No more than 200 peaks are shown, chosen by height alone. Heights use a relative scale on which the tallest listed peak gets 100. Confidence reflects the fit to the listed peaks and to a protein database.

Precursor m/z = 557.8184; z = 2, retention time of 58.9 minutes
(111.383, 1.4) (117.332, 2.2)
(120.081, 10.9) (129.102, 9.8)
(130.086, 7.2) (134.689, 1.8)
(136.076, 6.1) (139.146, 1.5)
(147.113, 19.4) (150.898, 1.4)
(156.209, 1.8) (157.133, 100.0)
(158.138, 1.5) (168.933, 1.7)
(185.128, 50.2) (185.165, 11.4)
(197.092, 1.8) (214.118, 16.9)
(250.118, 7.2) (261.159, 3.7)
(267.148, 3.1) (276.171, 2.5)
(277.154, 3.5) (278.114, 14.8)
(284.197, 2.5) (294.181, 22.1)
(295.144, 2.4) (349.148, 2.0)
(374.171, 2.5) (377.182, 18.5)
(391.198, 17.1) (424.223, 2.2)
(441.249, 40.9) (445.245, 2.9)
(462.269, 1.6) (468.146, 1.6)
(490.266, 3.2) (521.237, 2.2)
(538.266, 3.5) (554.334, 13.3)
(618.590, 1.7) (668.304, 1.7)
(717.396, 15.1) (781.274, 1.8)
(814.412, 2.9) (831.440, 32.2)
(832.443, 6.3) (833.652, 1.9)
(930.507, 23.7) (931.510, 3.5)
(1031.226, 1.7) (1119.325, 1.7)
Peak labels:
  120.081 imm(F)
  129.102 y1-H2O
  130.086 y1-NH3
  136.076 imm(Y)
  147.113 y1
  157.133 a2
  158.138 a2 M+1
  185.128 b2
  214.118 int(VN)
  250.118 int(NY-CO)
  261.159 int(IF)
  267.148 int(FF-CO)
  276.171 y2-H2O
  277.154 y2-NH3
  278.114 int(NY)
  284.197 b3
  294.181 y2
  295.144 int(FF)
  377.182 int(VNY)
  391.198 int(NYI)
  424.223 y3-NH3
  441.249 y3
  490.266 int(LVNY)
  538.266 int(NYIF)
  554.334 y4
  717.396 y5
  814.412 y6-NH3
  831.440 y6
  832.443 y6 M+1
  930.507 y7
  931.510 y7 M+1
Leading candidate: ALVNYIFFK
Match confidence: confident, 99%
Modifications: none
Monoisotopic mass: 1113.6223 Da
Precursor mass error: -0.0 ppm
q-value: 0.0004
Taxon: Homo sapiens
Precursor neutral mass: 1113.622 Da
Peptide ends: one end was not made by the enzyme
Order taken from the database: A1-L2

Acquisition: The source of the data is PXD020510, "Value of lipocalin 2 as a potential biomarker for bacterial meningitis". Sample origin: Homo sapiens. Experimental condition: material: cerebrospinal fluid. The peptides result from digestion with trypsin. Measured on Q Exactive HF.